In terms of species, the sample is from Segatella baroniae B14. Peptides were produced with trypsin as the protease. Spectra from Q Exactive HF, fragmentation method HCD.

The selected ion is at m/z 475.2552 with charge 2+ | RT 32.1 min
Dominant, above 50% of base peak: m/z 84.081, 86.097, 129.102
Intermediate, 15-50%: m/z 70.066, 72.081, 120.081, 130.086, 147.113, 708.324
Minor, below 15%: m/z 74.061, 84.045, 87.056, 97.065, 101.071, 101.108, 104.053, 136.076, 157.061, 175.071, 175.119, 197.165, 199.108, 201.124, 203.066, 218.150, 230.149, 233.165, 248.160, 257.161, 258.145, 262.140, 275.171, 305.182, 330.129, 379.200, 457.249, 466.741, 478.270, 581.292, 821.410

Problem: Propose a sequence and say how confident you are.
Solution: KIDDVMTK 0.99

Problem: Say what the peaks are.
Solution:
mz,ion
147.113,y1
248.160,y2
379.200,y3
478.270,y4
708.324,y6
821.410,y7
129.102,y1-H2O
130.086,y1-NH3
230.149,y2-H2O
101.108,a1
466.741,precursor-NH3++
330.129,DDV internal
72.081,V immonium
74.061,T immonium
84.081,K-NH3 immonium
86.097,L/I immonium
104.053,M immonium

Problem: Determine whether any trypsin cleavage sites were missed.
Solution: 1, after K1.

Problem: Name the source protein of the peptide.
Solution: Inosine-5'-monophosphate dehydrogenase (guaB, D8DZV6), residues 153 to 160.

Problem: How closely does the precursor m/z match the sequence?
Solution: m/z calculated: 475.2548. Resulting error: +0.9 ppm.